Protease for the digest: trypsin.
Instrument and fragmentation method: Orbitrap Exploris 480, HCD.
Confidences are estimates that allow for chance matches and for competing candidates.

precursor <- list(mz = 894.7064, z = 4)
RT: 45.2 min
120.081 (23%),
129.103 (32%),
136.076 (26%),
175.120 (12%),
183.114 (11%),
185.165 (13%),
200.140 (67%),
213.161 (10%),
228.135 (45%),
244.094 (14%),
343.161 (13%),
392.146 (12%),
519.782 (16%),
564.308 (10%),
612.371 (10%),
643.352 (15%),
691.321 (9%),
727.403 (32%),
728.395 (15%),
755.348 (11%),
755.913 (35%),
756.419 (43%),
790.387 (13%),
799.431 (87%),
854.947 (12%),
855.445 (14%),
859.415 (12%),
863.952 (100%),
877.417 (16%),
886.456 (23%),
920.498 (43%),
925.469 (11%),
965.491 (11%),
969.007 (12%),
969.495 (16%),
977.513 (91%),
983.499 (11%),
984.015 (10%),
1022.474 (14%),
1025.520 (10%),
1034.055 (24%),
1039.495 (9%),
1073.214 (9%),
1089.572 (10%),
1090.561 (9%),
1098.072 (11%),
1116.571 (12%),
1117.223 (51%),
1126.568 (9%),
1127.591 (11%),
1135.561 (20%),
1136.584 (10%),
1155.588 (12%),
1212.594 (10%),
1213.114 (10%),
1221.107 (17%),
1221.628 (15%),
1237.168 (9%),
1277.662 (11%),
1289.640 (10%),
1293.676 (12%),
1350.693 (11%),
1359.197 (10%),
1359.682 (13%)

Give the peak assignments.
F immonium	120.081
Y immonium	136.076
y1	175.120
a2	200.140
b2	228.135
internal-DQ	244.094
b3	343.161
y6	643.352
b12^2	691.321
y13^2	727.403
b13^2	755.348
y14^2	755.913
y14^2 iso1	756.419
y15^2	799.431
y16-H2O^2	854.947
y16-NH3^2	855.445
b8	859.415
y16^2	863.952
y17^2	920.498
b16^2	925.469
y18-NH3^2	969.007
y18^2	977.513
b9	1022.474
y19^2	1034.055
b29^3	1073.214
y20-NH3^2	1089.572
y20^2	1098.072
b10	1135.561
y21^2	1155.588
y22-NH3^2	1212.594
y22^2	1221.107
y23^2	1277.662
y24-NH3^2	1350.693
y24^2	1359.197

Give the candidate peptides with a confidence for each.
NLDSETAKYIMDQLNLESGPAPFRELGNISPR [0.99]

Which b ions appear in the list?
b2, b3, b8, b9, b10, b12, b13, b16 and b29.

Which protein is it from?
Flagellar motor switch protein FliG (fliG, Q72FA2, Nitratidesulfovibrio vulgaris), residues 90 to 121.